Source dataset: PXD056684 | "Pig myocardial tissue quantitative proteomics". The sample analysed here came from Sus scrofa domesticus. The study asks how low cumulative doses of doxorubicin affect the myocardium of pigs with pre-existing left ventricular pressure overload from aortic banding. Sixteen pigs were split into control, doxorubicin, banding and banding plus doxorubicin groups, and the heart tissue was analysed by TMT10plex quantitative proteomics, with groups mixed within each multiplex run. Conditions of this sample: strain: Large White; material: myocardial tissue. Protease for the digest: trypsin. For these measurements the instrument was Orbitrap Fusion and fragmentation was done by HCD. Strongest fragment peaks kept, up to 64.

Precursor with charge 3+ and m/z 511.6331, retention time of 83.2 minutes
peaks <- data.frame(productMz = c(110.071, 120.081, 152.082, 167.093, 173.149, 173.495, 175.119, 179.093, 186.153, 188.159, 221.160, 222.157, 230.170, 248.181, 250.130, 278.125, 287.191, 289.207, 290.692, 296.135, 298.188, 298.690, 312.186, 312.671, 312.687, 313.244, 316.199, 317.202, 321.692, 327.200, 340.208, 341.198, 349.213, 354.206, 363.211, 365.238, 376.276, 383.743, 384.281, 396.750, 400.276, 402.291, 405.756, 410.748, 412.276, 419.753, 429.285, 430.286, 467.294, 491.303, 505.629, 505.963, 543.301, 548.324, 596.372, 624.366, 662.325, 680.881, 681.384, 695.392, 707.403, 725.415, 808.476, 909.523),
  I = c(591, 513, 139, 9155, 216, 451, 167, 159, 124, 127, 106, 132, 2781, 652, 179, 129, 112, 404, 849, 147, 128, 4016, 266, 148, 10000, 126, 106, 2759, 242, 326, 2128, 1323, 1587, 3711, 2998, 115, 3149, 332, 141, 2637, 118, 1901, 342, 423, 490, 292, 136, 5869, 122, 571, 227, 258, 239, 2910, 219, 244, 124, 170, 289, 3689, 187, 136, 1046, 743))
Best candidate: [+229.1629]-SIH[+57.0215]TLFGDK[+229.1629] (confidence 80%) or [+229.1629]-SLH[+57.0215]TLFGDK[+229.1629] (confidence 10%)
I/L variants: identical fragment masses.
Neutral mass: 1531.877 Da
Ions assigned, taking the likeliest candidate:
imm(H)	110.071
imm(F)	120.081
tag ion	230.170
int H[+57.0215]T-H2O	278.125
a1+	289.207
int H[+57.0215]T	296.135
b3++	312.687
b1+	317.202
b4-H2O++	354.206
b4++	363.211
y1+	376.276
a2+	402.291
b5-H2O++	410.748
b2-H2O+	412.276
b5++	419.753
b2+	430.286
y2+	491.303
p-H2O+++	505.629
p-H2O+++ M+1	505.963
y7-H2O++	543.301
y3+	548.324
a3+	596.372
b3+	624.366
y4+	695.392
b4-H2O+	707.403
b4+	725.415
y5+	808.476
y6+	909.523